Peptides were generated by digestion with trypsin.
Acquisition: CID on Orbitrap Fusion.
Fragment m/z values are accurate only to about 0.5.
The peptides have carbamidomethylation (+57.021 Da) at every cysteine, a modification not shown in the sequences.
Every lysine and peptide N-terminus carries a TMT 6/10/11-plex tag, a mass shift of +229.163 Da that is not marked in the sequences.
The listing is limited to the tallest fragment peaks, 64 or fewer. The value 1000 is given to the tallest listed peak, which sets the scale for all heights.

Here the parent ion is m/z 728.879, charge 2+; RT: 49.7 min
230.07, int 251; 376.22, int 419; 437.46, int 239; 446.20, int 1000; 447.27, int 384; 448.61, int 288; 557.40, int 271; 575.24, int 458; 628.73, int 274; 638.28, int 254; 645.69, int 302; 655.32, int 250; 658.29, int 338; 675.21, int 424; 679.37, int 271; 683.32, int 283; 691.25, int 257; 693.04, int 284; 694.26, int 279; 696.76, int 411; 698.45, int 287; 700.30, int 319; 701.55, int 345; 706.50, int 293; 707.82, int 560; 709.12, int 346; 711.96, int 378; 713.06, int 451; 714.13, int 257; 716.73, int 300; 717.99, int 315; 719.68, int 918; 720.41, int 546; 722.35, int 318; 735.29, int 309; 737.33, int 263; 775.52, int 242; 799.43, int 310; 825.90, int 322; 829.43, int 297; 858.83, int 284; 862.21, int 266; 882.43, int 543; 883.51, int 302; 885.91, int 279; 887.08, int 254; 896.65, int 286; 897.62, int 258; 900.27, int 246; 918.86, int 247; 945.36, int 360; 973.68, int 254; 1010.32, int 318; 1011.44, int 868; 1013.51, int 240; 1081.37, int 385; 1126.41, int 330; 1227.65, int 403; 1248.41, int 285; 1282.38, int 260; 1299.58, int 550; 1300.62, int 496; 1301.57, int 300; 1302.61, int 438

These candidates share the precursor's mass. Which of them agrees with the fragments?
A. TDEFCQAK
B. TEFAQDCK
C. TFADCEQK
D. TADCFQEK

Choose A, TDEFCQAK. Matches (b and y ions) = 11 for A, 3 for B, 3 for C and 3 for D.

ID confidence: secure, 99%
Ion assignments: [(376.22, "y1"), (446.20, "b2"), (447.27, "y2"), (575.24, "b3 or y3"), (719.68, "parent-H2O(2+)"), (722.35, "b4"), (735.29, "y4"), (882.43, "y5"), (883.51, "y5 13C"), (1010.32, "b6"), (1011.44, "y6"), (1081.37, "b7"), (1126.41, "y7")]